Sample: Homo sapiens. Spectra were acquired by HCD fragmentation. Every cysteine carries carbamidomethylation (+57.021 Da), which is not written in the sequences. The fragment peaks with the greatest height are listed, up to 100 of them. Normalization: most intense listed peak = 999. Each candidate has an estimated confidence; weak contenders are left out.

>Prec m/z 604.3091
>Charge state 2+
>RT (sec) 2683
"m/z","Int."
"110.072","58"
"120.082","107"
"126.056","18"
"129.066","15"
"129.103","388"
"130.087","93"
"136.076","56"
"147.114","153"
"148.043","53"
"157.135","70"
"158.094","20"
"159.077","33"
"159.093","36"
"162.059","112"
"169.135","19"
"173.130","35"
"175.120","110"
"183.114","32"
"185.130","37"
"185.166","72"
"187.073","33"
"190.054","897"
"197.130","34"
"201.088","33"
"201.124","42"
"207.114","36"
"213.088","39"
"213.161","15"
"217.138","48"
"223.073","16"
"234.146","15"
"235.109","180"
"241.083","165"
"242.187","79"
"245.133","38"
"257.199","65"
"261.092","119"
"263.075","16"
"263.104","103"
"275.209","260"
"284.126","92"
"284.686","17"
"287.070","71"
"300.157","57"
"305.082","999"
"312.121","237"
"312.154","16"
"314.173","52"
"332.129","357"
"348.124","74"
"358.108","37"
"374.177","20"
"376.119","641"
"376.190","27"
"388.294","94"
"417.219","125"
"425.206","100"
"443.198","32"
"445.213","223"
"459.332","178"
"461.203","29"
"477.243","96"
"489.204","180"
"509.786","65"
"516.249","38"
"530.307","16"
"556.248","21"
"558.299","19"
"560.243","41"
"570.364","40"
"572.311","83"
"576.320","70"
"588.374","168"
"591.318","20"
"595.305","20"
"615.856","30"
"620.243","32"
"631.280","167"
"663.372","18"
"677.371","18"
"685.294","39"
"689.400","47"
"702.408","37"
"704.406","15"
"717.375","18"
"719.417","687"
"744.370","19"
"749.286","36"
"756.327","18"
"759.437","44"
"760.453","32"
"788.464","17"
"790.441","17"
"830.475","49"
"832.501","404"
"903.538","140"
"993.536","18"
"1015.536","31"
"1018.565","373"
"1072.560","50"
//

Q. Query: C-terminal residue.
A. That is lysine (K).

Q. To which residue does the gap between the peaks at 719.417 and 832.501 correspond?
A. Delta = 113.084; match: leucine or isoleucine (L/I) (residue mass 113.084).

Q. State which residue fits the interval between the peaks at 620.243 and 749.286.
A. It works out to 129.043, which fits glutamate (E) (residue mass 129.043).

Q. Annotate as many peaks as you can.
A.
y1: 147.114
y2: 275.209
y3: 388.294
y4: 459.332
y5: 588.374
y6: 719.417
y7: 832.501
y8: 903.538
y9: 1018.565
y9++: 509.786
b1: 190.054
b2: 305.082
b3: 376.119
b4: 489.204
b5: 620.243
b6: 749.286
y1-H2O: 129.103
y1-NH3: 130.087
y2-H2O: 257.199
y5-H2O: 570.364
b2-CH4SO: 241.083
b2-H2O: 287.070
b3-CH4SO: 312.121
b3-H2O: 358.108
b4-CH4SO: 425.206
b5-CH4SO: 556.248
b6-CH4SO: 685.294
b7-CH4SO: 756.327
a1: 162.059
a3: 348.124
p-CH4SO++: 572.311
p-H2O++: 595.305
internal AI-CO: 157.135
internal DA-CO: 159.077
internal AI: 185.130
internal DA: 187.073
internal EA: 201.088
internal IM-CO: 217.138
internal IK: 242.187
internal IM: 245.133
internal ME: 261.092
internal DAI: 300.157
internal EAI: 314.173
internal MEA: 332.129
internal IME: 374.177
internal AIME: 445.213

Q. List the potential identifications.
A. (+42.01)-M(+15.99)DAIMEAIKK
Certainty: 99%

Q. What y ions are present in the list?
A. y1, y2, y3, y4, y5, y6, y7, y8 and y9.

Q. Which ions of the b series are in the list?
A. b1, b2, b3, b4, b5 and b6.

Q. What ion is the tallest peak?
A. m/z 305.082 corresponds to b2, i.e. the first 2 residues (MD), charge 1+.